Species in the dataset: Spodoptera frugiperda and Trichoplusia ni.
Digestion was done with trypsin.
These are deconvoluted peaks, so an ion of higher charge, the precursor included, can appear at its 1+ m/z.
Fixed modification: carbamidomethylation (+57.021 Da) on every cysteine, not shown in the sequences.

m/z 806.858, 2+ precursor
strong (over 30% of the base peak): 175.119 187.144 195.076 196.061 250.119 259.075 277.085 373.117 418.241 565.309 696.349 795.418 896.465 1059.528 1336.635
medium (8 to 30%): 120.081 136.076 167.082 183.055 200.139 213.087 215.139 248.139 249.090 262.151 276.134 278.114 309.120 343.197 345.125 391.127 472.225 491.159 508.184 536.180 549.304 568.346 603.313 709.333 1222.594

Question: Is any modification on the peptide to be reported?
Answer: Yes, as follows: oxidation on M2.

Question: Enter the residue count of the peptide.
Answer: The peptide is 13 residues long.

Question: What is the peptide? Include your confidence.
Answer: EM[+15.9949]NYYTVMFGVSR
Certainty: very high, 99%

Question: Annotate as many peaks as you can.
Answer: 120.081: immonium F, 136.076: immonium Y, 175.119: y1, 213.087: b2-CH4SO, 249.090: a2, 250.119: int. NY-CO, 259.075: b2-H2O, 262.151: y2, 277.085: b2, 278.114: int. NY, 373.117: b3-H2O, 391.127: b3, 418.241: y4, 536.180: b4-H2O, 565.309: y5, 696.349: y6, 795.418: y7, 896.465: y8, 1059.528: y9, 1222.594: y10, 1336.635: y11

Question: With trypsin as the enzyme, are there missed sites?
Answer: None.

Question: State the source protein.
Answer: Citrate synthase (LOC118262833, A0A2H1VNY9, Spodoptera frugiperda), residues 418 to 430 (other genes whose proteins hold it: 1).

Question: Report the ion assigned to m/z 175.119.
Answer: What appears at m/z 175.119 is y1, namely the last residue (R), charge 1+.